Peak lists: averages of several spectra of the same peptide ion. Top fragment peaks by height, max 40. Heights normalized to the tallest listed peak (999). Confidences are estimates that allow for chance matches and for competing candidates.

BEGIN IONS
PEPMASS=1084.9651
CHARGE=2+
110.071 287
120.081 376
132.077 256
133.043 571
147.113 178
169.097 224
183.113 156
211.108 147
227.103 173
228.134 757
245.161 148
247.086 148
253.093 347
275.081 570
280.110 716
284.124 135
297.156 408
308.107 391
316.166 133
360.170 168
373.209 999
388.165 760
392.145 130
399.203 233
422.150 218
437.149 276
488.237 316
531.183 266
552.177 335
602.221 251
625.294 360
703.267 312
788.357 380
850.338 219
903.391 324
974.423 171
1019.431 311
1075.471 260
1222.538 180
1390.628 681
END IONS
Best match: INC[Carbamidomethyl]FEDPAFTADYHDPEK
Confidence: very strong
Could also be: none in contention
PTMs: carbamidomethylation on C3 | Cleavages seen: 12 of 17 | Protein match: 2-methylcitrate dehydratase (prpD, P77243) | Position in protein: 383-400 | Protein's organism: Escherichia coli
Peak labels: y1 +K 147.11; y3 +PE 373.21; y4 +D 488.24; y5 +H 625.29; y6 +Y 788.36; y7 +D 903.39; y8 +A 974.42; y9 +T 1075.47; y10 +F 1222.54; y12 +PA 1390.63; b2 +IN 228.13; b3 +C[Carbamidomethyl] 388.17; b2-NH3 211.11; a3 360.17; int(PA) 169.10; int(PE) 227.10; int(NC[Carbamidomethyl]-CO) 247.09; int(HD) 253.09; int(NC[Carbamidomethyl]) 275.08; int(C[Carbamidomethyl]F-CO) 280.11; int(DPA) 284.12; int(C[Carbamidomethyl]F) 308.11; int(PAF) 316.17; int(FED) 392.15; int(NC[Carbamidomethyl]F) 422.15; int(C[Carbamidomethyl]FE) 437.15; int(DYHD) 531.18; int(C[Carbamidomethyl]FED) 552.18; immonium H 110.07; immonium F 120.08; immonium C(cam) 133.04

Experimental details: The sample comes from Escherichia coli. Fragmentation used: HCD.